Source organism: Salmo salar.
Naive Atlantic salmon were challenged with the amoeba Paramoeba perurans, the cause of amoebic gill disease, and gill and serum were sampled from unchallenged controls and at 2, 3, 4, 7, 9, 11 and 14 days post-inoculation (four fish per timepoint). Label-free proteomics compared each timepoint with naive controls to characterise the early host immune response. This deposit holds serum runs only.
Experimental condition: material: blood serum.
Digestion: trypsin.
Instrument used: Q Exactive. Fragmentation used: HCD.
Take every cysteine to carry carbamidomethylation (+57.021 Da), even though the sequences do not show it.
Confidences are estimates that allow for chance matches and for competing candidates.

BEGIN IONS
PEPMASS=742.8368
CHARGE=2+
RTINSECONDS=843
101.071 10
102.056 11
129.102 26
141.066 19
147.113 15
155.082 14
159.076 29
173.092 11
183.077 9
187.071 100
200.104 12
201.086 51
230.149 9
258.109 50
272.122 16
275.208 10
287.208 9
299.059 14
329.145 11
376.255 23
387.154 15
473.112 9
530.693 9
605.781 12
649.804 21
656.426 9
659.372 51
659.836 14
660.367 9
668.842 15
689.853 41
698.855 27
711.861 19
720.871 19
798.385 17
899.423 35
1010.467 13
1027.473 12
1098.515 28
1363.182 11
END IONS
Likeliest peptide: GEAEAQTCFDTKK
Certainty: 99%
Modifications: only the fixed ones
Precursor error: -1.5 ppm
Cleavages seen: 9 of 12
Precursor neutral mass: 1483.659 Da
Order taken from the database: G1-E2, C8-D10
Peak annotations: 187.07 = b2; 201.09 = int EA; 258.11 = b3; 899.42 = y7; 159.08 = a2; 1098.52 = y9; 129.10 = y1-H2O; 376.26 = y3; 649.80 = y11++; 798.39 = y6; 272.12 = int AEA; 147.11 = y1; 387.15 = b4; 1010.47 = y8-NH3; 1027.47 = y8; 200.10 = int AQ; 605.78 = y10-NH3++; 102.06 = Imm-E; 329.15 = int EAQ; 173.09 = int EA-CO; 275.21 = y2; 101.07 = Imm-Q; 230.15 = int TK; 183.08 = int EA-H2O